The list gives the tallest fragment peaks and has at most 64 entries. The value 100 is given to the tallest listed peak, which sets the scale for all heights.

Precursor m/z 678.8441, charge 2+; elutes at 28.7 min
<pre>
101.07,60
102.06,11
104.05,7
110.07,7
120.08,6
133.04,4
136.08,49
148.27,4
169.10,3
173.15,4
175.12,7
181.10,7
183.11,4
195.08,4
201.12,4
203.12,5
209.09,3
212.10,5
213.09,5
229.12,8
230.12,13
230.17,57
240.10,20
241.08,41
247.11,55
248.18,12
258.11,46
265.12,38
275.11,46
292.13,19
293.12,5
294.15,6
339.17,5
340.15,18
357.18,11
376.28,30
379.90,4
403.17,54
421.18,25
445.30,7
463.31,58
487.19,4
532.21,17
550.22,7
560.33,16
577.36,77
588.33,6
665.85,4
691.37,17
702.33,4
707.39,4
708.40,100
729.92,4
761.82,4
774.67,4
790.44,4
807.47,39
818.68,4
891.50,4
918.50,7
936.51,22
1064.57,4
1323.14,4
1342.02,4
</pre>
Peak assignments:
- y1 +K(+229.16), 376.28
- y2 +S, 463.31
- y3 +N, 577.36
- y4 +M, 708.40
- y5 +V, 807.47
- y6 +E, 936.51
- y7 +Q, 1064.57
- b2 +EY, 293.12
- b3 +Q, 421.18
- b4 +E, 550.22
- y2-H2O, 445.30
- y3-NH3, 560.33
- y4-NH3, 691.37
- y5-NH3, 790.44
- y6-H2O, 918.50
- b2-H2O, 275.11
- b3-H2O, 403.17
- b4-H2O, 532.21
- a1, 102.06
- a2, 265.12
- int. EV-CO, 201.12
- int. EV, 229.12
- int. QE-CO, 230.12
- int. QE-H2O, 240.10
- int. QE, 258.11
- int. YQ, 292.13
- int. QEV-H2O, 339.17
- int. QEV, 357.18
- Q immonium, 101.07
- M immonium, 104.05
- Y immonium, 136.08
- cleaved tag, 230.17
Assignment: EYQEVMNSK(+229.16) (secure, 99%)
PTMs: a TMT 6/10/11-plex tag on K9 | Formula: C55[13C]4H94N13[15N]O20S | Precursor mass error: +10.5 ppm | Cleavages seen: 7 of 8 | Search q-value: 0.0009 | Precursor neutral mass: 1355.674 Da

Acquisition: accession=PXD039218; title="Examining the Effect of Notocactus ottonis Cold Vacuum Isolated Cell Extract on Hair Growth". The digest was prepared with trypsin. MS2 spectra: HCD, acquired on Q Exactive.